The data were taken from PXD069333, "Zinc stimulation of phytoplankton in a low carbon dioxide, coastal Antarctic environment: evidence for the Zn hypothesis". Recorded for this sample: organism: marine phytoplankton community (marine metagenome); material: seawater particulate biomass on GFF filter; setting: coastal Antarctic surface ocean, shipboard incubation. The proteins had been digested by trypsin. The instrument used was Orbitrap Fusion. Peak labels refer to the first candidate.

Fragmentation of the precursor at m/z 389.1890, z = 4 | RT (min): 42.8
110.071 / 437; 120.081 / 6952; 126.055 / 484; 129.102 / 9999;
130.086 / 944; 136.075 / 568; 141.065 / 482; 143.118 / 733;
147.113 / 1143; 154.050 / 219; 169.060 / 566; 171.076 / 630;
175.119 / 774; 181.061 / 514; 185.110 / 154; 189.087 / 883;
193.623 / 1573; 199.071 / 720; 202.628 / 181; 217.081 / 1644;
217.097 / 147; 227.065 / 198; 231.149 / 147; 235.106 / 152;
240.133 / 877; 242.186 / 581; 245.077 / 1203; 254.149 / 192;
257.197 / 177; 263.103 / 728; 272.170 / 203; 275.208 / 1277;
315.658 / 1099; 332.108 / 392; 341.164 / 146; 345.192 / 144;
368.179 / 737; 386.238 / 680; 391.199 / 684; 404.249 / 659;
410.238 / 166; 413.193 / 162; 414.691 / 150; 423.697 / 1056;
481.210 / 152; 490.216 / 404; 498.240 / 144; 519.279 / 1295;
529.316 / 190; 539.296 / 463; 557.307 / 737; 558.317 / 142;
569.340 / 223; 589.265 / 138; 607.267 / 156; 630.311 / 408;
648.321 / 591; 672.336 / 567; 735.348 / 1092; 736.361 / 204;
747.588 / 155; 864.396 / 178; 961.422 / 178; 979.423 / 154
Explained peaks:
147.113 → y1+ +K
275.208 → y2+ +K
404.249 → y3+ +E
202.628 → y3++
519.279 → y4+ +D
648.321 → y5+ +E
735.348 → y6+ +S
368.179 → y6++
864.396 → y7+ +E
979.423 → y8+ +D
490.216 → y8++
129.102 → y1-H2O+
130.086 → y1-NH3+
257.197 → y2-H2O+
386.238 → y3-H2O+
193.623 → y3-H2O++
630.311 → y5-H2O+
315.658 → y5-H2O++
423.697 → y7-H2O++
961.422 → y8-H2O+
481.210 → y8-H2O++
169.060 → b2-H2O+
410.238 → b4-H2O+
557.307 → b5-H2O+
672.336 → b6-H2O+
189.087 → internal ES-CO
199.071 → internal ES-H2O
217.081 → internal ES
227.065 → internal DE-H2O
235.106 → internal FD-CO
242.186 → internal LK
245.077 → internal DE
263.103 → internal FD
332.108 → internal DES
391.199 → internal KFD
120.081 → Imm-F
Candidate: EGLKFDESEDEKK (0.99)
Modifications: none
Formula: C66H104N16O27
Precursor error: +0.8 ppm
Observed mass: 1552.727 Da